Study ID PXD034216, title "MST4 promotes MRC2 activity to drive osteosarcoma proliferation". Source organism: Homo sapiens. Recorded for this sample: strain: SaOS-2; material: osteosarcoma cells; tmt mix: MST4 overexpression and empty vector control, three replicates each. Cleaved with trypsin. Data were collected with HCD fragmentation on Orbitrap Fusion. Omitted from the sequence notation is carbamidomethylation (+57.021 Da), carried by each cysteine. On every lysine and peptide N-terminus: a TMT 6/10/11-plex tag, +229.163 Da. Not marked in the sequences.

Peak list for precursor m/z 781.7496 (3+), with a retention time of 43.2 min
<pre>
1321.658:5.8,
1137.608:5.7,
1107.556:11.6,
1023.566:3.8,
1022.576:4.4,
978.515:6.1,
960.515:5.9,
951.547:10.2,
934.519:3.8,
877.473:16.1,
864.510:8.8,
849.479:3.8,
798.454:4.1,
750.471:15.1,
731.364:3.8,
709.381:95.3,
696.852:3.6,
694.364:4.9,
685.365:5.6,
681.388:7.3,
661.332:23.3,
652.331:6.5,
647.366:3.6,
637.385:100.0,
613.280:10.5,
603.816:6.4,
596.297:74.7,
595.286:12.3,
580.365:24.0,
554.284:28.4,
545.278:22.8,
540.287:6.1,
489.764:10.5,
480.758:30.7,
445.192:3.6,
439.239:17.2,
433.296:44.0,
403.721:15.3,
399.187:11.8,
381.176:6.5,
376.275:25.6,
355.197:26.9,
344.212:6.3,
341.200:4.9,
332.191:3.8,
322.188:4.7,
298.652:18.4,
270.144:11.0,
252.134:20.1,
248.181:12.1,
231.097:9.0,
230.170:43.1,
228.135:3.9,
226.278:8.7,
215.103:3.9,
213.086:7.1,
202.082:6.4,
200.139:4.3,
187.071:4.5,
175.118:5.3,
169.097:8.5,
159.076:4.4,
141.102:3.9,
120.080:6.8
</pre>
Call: NHDLPATEVDASNIGFGK, 99%
Mods: only the fixed ones
Bond coverage: 16 of 17
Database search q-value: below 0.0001
Protein match: RNA-binding region-containing protein 3 (RNPC3, Q96LT9)
Position in protein: 347-364
Residues whose order the peaks leave open: H2-D3
Ion assignments: imm(F) (120.080); internal PA-CO (141.102); internal AS (159.076); internal PA (169.097); internal DA (187.071); internal NI-CO (200.139); internal SN (202.082); internal TE-H2O (213.086); internal VD (215.103); internal NI (228.135); tag ion (230.170); internal TE (231.097); internal PAT-H2O (252.134); internal PAT (270.144); b3++ (298.652); b1 (344.212); b4++ (355.197); y1 (376.275); internal PATE (399.187); b5++ (403.721); y2 (433.296); b6++ (439.239); internal TEVD (445.192); b7-H2O++ (480.758); b7++ (489.764); b8-H2O++ (545.278); b8++ (554.284); y3 (580.365); b3 (596.297); b9++ (603.816); internal PATEVD (613.280); y4 (637.385); b10-H2O++ (652.331); b10++ (661.332); a4 (681.388); b11++ (696.852); b4 (709.381); b12-H2O++ (731.364); y5 (750.471); a6 (849.479); y6 (864.510); b6 (877.473); y7-NH3 (934.519); y7 (951.547); b7-H2O (960.515); b7 (978.515); y8 (1022.576); b8 (1107.556); y9 (1137.608); b10 (1321.658)